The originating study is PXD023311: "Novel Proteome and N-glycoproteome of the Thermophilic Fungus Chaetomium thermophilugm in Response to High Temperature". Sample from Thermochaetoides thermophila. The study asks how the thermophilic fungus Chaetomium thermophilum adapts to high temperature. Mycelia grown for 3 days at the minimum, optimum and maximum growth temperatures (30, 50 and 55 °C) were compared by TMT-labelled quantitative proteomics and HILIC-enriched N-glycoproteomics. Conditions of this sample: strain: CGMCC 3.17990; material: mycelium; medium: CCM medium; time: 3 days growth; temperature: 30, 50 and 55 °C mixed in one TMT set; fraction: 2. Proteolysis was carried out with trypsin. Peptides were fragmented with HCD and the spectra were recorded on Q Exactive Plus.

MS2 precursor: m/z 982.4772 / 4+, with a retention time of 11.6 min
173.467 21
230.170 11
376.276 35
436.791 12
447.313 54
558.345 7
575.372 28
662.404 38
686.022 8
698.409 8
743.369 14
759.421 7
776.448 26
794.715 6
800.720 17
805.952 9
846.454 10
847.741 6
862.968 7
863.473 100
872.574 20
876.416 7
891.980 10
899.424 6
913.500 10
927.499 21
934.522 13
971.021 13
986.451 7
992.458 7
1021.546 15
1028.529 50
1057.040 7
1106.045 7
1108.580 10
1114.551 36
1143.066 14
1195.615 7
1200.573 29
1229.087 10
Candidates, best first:
* [TMT6plex]-RK[TMT6plex]EPPSQNSQDGASDGDGN[Deamidated]GTSSSSSASNSQAK[TMT6plex], 98%
Chemical formula: C147[13C]12H259N46[15N]3O66
Monoisotopic mass: 3925.8730 Da
Explained intensity: 89%
Cleavages seen: 22 of 32
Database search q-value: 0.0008
Protein: Hydrolase-like protein (CTHT_0058600, G0SCW4)
Location: 60-92
Protein's organism: Chaetomium thermophilum
Neutral mass: 3925.880 Da
Order not fixed by the main ion series: R1-E3, P4-N8, S9-Q10, D11-G12, T21-S23
Fragment ions:
m/z 230.170: cleaved tag
m/z 376.276: y1
m/z 436.791: b3++
m/z 447.313: y2
m/z 558.345: y3-NH3
m/z 575.372: y3
m/z 662.404: y4
m/z 686.022: b15+++
m/z 698.409: b8++
m/z 743.369: b17+++
m/z 759.421: y5-NH3
m/z 776.448: y5
m/z 800.720: b19+++
m/z 805.952: b10++
m/z 846.454: y6-NH3
m/z 863.473: y6
m/z 872.574: b3
m/z 891.980: b12++
m/z 927.499: b13++
m/z 934.522: y7
m/z 971.021: b14++
m/z 1021.546: y8
m/z 1028.529: b15++
m/z 1057.040: b16++
m/z 1106.045: b17-NH3++
m/z 1108.580: y9
m/z 1114.551: b17++
m/z 1143.066: b18++
m/z 1195.615: y10
m/z 1200.573: b19++
m/z 1229.087: b20++